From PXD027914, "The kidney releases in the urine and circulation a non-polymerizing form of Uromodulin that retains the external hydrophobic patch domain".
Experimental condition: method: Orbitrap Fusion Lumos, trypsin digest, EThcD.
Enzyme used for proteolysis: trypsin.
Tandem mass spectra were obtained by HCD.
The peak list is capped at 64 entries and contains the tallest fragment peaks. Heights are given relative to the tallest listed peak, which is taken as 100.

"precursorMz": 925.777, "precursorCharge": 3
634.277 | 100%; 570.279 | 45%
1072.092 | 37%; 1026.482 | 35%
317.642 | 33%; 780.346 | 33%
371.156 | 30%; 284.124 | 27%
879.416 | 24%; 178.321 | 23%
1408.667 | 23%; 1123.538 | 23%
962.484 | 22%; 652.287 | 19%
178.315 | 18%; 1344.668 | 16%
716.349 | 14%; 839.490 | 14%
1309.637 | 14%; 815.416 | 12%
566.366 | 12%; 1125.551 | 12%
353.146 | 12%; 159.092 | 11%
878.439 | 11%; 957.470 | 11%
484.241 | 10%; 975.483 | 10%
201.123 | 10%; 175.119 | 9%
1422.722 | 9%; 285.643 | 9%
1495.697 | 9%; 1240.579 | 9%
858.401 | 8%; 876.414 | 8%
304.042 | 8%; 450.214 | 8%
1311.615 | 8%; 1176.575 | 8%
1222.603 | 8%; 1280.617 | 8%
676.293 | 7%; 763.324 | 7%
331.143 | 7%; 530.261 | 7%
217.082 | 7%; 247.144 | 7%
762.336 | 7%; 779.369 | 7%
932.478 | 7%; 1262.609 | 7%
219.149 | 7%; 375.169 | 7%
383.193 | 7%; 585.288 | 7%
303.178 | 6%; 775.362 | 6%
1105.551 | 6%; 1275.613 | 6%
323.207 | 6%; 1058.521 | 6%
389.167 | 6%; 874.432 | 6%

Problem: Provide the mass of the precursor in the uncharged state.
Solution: Neutral mass = 3 × (m/z − 1.00728) = 2774.309 Da.

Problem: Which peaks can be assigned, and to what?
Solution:
imm. W 159.092
y1 175.119
b2 217.082
int PAD 284.124
y2 303.178
b4-H2O 371.156
int ITC(cam) 375.169
int PADV 383.193
b4 389.167
y3 450.214
b5-H2O 484.241
int PADVF 530.261
b6-H2O 585.288
y4-H2O 634.277
y4 652.287
y5-CH4SO 716.349
b7 763.324
y5 780.346
y6-CH4SO 815.416
b8-H2O 858.401
b8 876.414
y6 879.416
b9-H2O 957.470
y7-CH4SO 962.484
b9 975.483
y7 1026.482
b10-H2O 1058.521
y8 1125.551
y9-CH4SO 1176.575
y9 1240.579
b12-H2O 1262.609
b12 1280.617
y10 1311.615
y11-CH4SO 1344.668
y11 1408.667
y12 1495.697

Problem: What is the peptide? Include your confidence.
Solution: ESATITC(cam)LVTGFSPADVFVQW(ox)M(ox)QR
Confidence in the match: 0.90

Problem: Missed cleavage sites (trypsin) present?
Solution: Zero.

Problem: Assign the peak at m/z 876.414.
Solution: Ion: b8. m/z: 876.414. Corresponds to the first 8 residues (ESATITCL), charge 1+.